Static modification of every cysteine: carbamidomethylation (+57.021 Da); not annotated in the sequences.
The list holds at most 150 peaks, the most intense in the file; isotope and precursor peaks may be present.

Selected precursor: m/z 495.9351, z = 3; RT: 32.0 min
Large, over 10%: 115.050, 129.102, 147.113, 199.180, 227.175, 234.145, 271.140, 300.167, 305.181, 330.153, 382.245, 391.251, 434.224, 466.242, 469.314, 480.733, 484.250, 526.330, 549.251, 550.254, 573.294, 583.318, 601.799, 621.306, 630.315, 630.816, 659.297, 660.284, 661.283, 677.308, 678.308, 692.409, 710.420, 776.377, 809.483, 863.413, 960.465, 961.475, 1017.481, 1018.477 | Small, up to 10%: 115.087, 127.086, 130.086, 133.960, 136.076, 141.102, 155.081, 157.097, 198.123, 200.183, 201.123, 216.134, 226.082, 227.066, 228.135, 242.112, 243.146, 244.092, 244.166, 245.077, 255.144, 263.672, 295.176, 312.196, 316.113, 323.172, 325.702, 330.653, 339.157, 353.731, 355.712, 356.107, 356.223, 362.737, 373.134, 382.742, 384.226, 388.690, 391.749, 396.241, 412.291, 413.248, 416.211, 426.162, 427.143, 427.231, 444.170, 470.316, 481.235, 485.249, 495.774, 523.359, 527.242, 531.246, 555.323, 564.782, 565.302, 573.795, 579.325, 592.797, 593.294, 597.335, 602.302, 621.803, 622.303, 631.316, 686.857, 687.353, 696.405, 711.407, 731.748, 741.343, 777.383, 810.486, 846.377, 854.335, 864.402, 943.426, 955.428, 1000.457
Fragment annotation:
ion	m/z
y1 +K	147.113
y2 +S	234.145
y3 +A	305.181
y4 +E	434.224
y5 +D	549.251
y6 +Q	677.308
y6²⁺	339.157
y7 +V	776.377
y7²⁺	388.690
y8 +S	863.413
y9 +P	960.465
y9²⁺	480.733
y10 +G	1017.481
y11²⁺ +K(gg)	630.315
y12²⁺ +L	686.857
b2 +LL	227.175
b3 +K(gg)	469.314
b4 +G	526.330
b4²⁺	263.672
b5²⁺ +P	312.196
b6 +S	710.420
b6²⁺	355.712
b7 +V	809.483
y1-H2O	129.102
y1-NH3	130.086
y2-H2O	216.134
y4-H2O	416.211
y5-H2O	531.246
y6-H2O	659.297
y6-NH3	660.284
y6-H2O²⁺	330.153
y8-NH3	846.377
y9-NH3	943.426
y10-NH3	1000.457
y11-H2O²⁺	621.306
b6-H2O	692.409
b7-H2O²⁺	396.241
a2	199.180
int GP-CO	127.086
int GP	155.081
int DE-H2O	227.066
int VQ	228.135
int GPS	242.112
int QD	244.092
int DE	245.077
int K(gg)G	300.167
int DEA	316.113
int QDE	373.134
int LK(gg)G	413.248
int QDEA	444.170
int K(gg)GPS	484.250
int PSVQD	527.242
a2 iso1	200.183
y6-H2O²⁺ iso1	330.653
b3 iso1	470.316
y9²⁺ iso1	481.235
int K(gg)GPS iso1	485.249
y5 iso1	550.254
y11-H2O²⁺ iso1	621.803
y11-H2O²⁺ iso2	622.303
y11²⁺ iso1	630.816
y11²⁺ iso2	631.316
y6-NH3 iso1	661.283
y6 iso1	678.308
y12²⁺ iso1	687.353
y7 iso1	777.383
b7 iso1	810.486
y9 iso1	961.475
y10 iso1	1018.477
Putative IDs: {"LLK(gg)GPSVQDEASK": "99%"}
Modified residues: a diglycine remnant of ubiquitin on K3
Calculated monoisotopic mass: 1484.7835 Da
Cleavages seen: 12 of 12
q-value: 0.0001
Organism: Mus musculus
Precursor neutral mass: 1484.783 Da
Order not fixed by the main ion series: none

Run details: Organism of origin: Mus musculus. Sample conditions: material: macrophages; treatment: lipopolysaccharide; extract: K-ε-GG ubiquitin remnant peptide enrichment. Digestion enzyme: trypsin. Instrument: Q Exactive (fragmentation by HCD).